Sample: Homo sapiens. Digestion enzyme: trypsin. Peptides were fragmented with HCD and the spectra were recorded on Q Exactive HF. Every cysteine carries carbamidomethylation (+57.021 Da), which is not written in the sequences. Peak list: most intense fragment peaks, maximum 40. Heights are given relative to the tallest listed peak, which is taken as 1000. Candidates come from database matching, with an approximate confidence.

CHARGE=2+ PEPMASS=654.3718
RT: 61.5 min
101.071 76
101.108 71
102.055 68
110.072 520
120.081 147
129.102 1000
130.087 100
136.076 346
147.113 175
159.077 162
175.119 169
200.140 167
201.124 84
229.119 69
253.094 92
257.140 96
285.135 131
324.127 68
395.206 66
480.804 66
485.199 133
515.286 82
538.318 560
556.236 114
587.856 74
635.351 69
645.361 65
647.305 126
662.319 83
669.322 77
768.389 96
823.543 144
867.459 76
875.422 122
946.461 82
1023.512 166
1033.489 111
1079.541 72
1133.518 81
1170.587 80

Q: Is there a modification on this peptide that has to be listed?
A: No, nothing to report.

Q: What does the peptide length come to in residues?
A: The peptide has 12 residues.

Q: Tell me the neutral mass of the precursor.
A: The calculation (m/z − 1.00728) × 2 returns 1306.729 Da.

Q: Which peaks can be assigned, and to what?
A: Q immonium at 101.071, a1 at 101.108, H immonium at 110.072, b2 at 200.140, b9++ at 480.804, y4 at 485.199, b10++ at 538.318, y5 at 556.236, b11++ at 587.856, p-H2O++ at 645.361, y6 at 669.322, y7 at 768.389, b8 at 823.543, y8 at 867.459

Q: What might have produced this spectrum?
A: KAQLVVIAHDVD [almost certain]

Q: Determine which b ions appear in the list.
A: b2, b8, b9, b10 and b11.

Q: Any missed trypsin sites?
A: 1, after K1.

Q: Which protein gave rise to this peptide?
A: Large ribosomal subunit protein eL8 (RPL7A, P62424), residues 151 to 162.

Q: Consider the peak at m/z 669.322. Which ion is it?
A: It is y6 at m/z 669.322: the last 6 residues (IAHDVD), charge 1+.